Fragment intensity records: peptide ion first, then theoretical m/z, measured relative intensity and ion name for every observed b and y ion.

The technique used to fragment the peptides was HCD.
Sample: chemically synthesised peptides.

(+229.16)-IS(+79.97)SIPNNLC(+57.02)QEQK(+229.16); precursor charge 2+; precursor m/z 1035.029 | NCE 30
343.25	25	b1
376.28	24	y1
504.33	22	y2
510.25	9	b2
597.28	9	b3
633.38	10	y3
680.35	13	y9(2+)
710.37	41	b4
761.44	9	y4
921.47	17	y5
1148.59	11	y7
1262.64	2	y8
1359.69	100	y9
1472.77	5	y10
1559.80	7	y11
1726.80	2	y12

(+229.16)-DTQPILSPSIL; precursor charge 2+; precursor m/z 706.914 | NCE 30
245.19	19	y2
332.22	3	y3
345.20	4	b1
429.27	70	y4
446.24	3	b2
516.30	27	y5
574.30	56	b3
671.36	5	b4
784.44	70	b5
897.52	100	b6
984.56	95	b7
1168.64	14	b9

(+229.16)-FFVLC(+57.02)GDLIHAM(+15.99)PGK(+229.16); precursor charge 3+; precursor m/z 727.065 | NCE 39
265.68	3	y3(2+)
376.28	28	y1
377.24	17	b1
433.30	13	y2
443.24	7	y6(2+)
524.31	28	b2
530.35	99	y3
623.38	43	b3
677.39	8	y4
716.39	4	b10(2+)
736.46	39	b4
748.42	9	y5
885.48	2	y6
896.49	10	b5
953.51	5	b6
1068.54	100	b7
1181.62	41	b8
1294.71	22	b9

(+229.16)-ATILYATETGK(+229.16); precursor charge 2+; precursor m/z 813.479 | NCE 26
301.21	43	b1
376.28	15	y1
402.26	41	b2
433.30	30	y2
515.34	75	b3
534.34	50	y3
628.42	93	b4
663.39	24	y4
764.44	54	y5
791.49	100	b5
835.47	69	y6
862.52	42	b6
963.57	15	b7
998.54	69	y7
1092.61	18	b8
1111.62	47	y8
1193.66	11	b9
1224.70	15	y9
1250.68	4	b10
1325.75	22	y10

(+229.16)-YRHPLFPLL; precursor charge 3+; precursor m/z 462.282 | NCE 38
132.10	18	y1
275.17	1	b2(2+)
342.24	1	y3
343.70	12	b3(2+)
392.23	12	b4(2+)
393.23	1	b1
448.77	82	b5(2+)
522.30	100	b6(2+)
549.33	6	b2
570.83	19	b7(2+)
627.37	3	b8(2+)
686.39	3	b3
896.53	2	b5
1043.60	2	b6

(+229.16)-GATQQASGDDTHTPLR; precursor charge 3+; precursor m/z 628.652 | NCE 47
175.12	48	y1
287.19	25	b1
288.20	5	y2
312.18	5	y5(2+)
358.23	76	b2
362.71	1	y6(2+)
385.26	52	y3
459.28	100	b3
486.30	29	y4
587.34	79	b4
623.36	16	y5
715.39	23	b5
724.41	28	y6
786.43	6	b6
839.44	11	y7
873.46	2	b7
954.46	3	y8
1011.49	8	y9
1045.51	2	b9
1098.52	10	y10
1160.54	3	b10
1169.55	5	y11

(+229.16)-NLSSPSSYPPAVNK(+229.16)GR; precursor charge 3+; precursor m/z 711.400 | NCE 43
175.12	19	y1
232.14	9	y2
295.20	2	y3(2+)
344.21	100	b1
352.22	2	y4(2+)
401.76	2	y5(2+)
437.28	3	y6(2+)
457.30	55	b2
485.80	40	y7(2+)
534.33	57	y8(2+)
544.33	71	b3
589.40	5	y3
615.86	3	y9(2+)
631.36	97	b4
659.38	2	y10(2+)
703.44	8	y4
751.42	3	y12(2+)
802.51	6	y5
815.45	22	b6
873.55	9	y6
902.48	24	b7
970.60	44	y7
979.54	2	b15(2+)
1065.54	5	b8
1067.65	37	y8
1230.72	3	y9
1317.75	1	y10
1501.83	2	y12

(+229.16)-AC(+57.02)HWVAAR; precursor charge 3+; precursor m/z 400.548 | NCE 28
175.12	19	y1
246.16	10	y2
299.65	31	b3(2+)
301.21	4	b1
301.67	4	y5(2+)
317.19	51	y3
370.20	7	y6(2+)
392.69	40	b4(2+)
416.26	100	y4
442.23	10	b5(2+)
450.22	1	y7(2+)
461.24	36	b2
477.74	3	b6(2+)
598.30	73	b3
602.34	50	y5
739.40	2	y6

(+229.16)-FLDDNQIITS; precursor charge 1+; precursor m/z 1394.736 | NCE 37
377.24	49	b1
490.32	23	b2
605.35	56	b3
720.38	87	b4
834.42	58	b5
962.48	100	b6
1075.56	27	b7
1188.65	7	b8

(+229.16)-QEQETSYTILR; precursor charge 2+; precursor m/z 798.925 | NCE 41
175.12	100	y1
288.20	16	y2
358.23	49	b1
401.29	10	y3
487.27	39	b2
502.33	8	y4
615.33	37	b3
665.40	9	y5
744.37	34	b4
752.43	9	y6
845.42	25	b5
853.48	12	y7
932.45	33	b6
982.52	8	y8
1095.52	9	b7
1110.58	13	y9
1196.56	10	b8
1239.62	9	y10